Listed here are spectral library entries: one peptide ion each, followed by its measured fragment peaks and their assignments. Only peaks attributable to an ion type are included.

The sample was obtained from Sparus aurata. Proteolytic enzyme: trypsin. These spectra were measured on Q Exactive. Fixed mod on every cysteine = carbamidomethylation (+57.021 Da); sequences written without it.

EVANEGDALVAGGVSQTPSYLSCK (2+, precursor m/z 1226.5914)
185.127   39 AL internal
186.086   82 AN internal
201.122   50 a(2)+
216.097   51 SQ internal
229.117   38 b(2)+
244.091   114 NE internal
248.069   30 SC internal
282.144   45 b(3)-H2O+
300.154   55 b(3)+
307.143   106 y(2)+
315.128   76 ANE internal
357.175   34 GDAL internal
394.173   306 y(3)+
414.196   84 b(4)+
416.140   70 NEGD internal
507.255   175 y(4)+
525.229   187 b(5)-H2O+
543.240   90 b(5)+
582.248   43 b(6)-H2O+
600.259   58 b(6)+
670.321   115 y(5)+
697.275   79 b(7)-H2O+
698.263   39 b(7)-NH3+
715.286   71 b(7)+
768.312   102 b(8)-H2O+
769.294   178 b(8)-NH3+
786.325   102 b(8)+
836.393   95 y(7)-H2O+
854.403   999 y(7)+
881.394   83 b(9)-H2O+
882.386   108 b(9)-NH3+
899.404   190 b(9)+
955.451   297 y(8)+
980.467   55 b(10)-H2O+
998.473   63 b(10)+
1066.492   54 y(9)-NH3+
1083.505   51 y(9)+
1170.540   346 y(10)+
1269.612   61 y(11)+
1282.625   46 b(14)+
1326.630   142 y(12)+
1383.652   427 y(13)+
1436.676   80 y(14)-H2O+
1454.684   739 y(14)+
1553.760   428 y(15)+
1666.837   120 y(16)+
Assignment confidence: near certain, 99%

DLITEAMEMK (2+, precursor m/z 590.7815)
84.045   106 imm(E-H2O)
84.081   131 imm(K-NH3)
86.097   999 imm(L/I)
88.039   34 a(1)+
102.055   63 imm(E)
104.053   70 imm(M)
129.102   159 y(1)-H2O+
130.086   64 y(1)-NH3+
147.112   96 y(1)+
187.143   50 IT-CO internal
197.128   34 IT-H2O internal
199.179   41 LI-CO internal
201.086   15 EA internal
201.122   333 a(2)+
213.086   16 TE-H2O internal
215.138   54 IT internal
227.174   23 LI internal
229.117   165 b(2)+
231.096   25 TE internal
278.151   43 y(2)+
302.133   27 TEA internal
332.126   22 EAM internal
342.200   18 b(3)+
389.183   29 y(3)-H2O+
407.192   25 y(3)+
433.171   14 TEAM internal
538.234   20 y(4)+
609.267   39 y(5)+
738.310   46 y(6)+
839.359   136 y(7)+
952.441   42 y(8)+
Assignment confidence: near certain, 99%